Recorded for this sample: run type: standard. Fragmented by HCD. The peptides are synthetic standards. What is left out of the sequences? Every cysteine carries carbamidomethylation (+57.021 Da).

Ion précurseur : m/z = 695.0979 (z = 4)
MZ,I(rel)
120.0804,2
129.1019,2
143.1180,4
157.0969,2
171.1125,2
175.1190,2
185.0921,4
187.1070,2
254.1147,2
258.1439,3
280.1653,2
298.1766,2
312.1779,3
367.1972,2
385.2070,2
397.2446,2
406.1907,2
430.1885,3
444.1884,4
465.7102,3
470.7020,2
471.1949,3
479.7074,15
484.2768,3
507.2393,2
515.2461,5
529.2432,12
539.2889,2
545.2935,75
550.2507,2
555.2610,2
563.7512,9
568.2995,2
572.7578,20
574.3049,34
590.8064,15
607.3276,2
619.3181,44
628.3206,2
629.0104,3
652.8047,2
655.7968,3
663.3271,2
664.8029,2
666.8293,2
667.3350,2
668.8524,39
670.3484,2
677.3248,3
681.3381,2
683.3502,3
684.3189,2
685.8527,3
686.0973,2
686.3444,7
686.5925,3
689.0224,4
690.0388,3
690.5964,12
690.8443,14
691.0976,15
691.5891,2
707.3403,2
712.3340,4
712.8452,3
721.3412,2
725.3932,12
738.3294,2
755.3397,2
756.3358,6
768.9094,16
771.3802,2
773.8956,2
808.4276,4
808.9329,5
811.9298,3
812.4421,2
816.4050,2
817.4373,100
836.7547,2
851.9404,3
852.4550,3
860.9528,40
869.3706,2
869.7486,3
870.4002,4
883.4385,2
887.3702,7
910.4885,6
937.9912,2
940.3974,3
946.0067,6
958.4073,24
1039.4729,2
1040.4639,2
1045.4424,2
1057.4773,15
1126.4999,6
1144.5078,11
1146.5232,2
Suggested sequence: EDFHNLMAVSPSLVGPISKAENEHR, 99%
PTMs: none
Elemental formula: C120H189N35O39S
Matched intensity: 85%
Observed mass: 2776.362 Da
Residues the ladder does not order: E1-L6, P16-S18, A20-E21, N22-E23
Fragment matches: immonium F (120.08) | int. VG-CO (129.10) | int. AV-CO (143.12) | int. VG (157.10) | int. AV (171.11) | y1+ (175.12) | int. SP (185.09) | int. VS (187.11) | int. AVS (258.14) | int. PSL-H2O (280.17) | int. PSL (298.18) | y2+ (312.18) | int. SPSL (385.21) | int. PSLV (397.24) | b7++ (444.19) | b8-H2O++ (470.70) | b8-NH3++ (471.19) | b8++ (479.71) | b9++ (529.24) | y15+++ (545.29) | y4+ (555.26) | b10-H2O++ (563.75) | b10++ (572.76) | y16+++ (574.30) | y10++ (590.81) | y17+++ (607.33) | y11++ (619.32) | b12-H2O++ (655.80) | b12++ (664.80) | y12++ (668.85) | prec-H2O++++ (690.60) | prec-NH3++++ (690.84) | prec-NH3++++ M+1 (691.10) | b13-H2O++ (712.33) | b13++ (721.34) | y13++ (725.39) | y6+ (755.34) | b6+ (756.34) | y14++ (768.91) | y15-H2O++ (808.43) | y15-H2O++ M+1 (808.93) | y15++ (817.44) | y16-H2O++ (851.94) | y16++ (860.95) | y7+ (883.44) | b7+ (887.37) | y17++ (910.49) | b8-H2O+ (940.40) | y18++ (946.01) | b8+ (958.41) | b9-H2O+ (1039.47) | b9+ (1057.48) | b10-H2O+ (1126.50) | b10+ (1144.51)